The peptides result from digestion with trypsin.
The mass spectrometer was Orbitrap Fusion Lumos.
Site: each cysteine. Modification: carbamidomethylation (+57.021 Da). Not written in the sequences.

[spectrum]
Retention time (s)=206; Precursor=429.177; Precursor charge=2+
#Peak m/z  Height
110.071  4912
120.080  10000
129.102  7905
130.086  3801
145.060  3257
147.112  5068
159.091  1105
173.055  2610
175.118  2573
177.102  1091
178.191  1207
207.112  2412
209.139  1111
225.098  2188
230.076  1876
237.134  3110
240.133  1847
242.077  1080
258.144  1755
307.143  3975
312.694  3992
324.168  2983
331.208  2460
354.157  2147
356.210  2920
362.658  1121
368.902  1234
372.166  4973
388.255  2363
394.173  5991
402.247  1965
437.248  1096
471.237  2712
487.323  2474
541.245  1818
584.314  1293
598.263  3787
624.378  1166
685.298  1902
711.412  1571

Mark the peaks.
120.080 = Imm-F, 129.102 = y1-H2O, 130.086 = y1-NH3, 145.060 = a2, 147.112 = y1, 173.055 = b2, 242.077 = b3-H2O, 307.143 = y2, 362.658 = y7-H2O++, 394.173 = y3, 541.245 = y4, 598.263 = y5, 685.298 = y6

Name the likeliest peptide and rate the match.
DGSGFSCK (confident, 99%)

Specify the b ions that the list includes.
b2.

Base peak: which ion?
What appears at m/z 120.080 is Imm-F, namely the immonium ion of phenylalanine.

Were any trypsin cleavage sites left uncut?
No.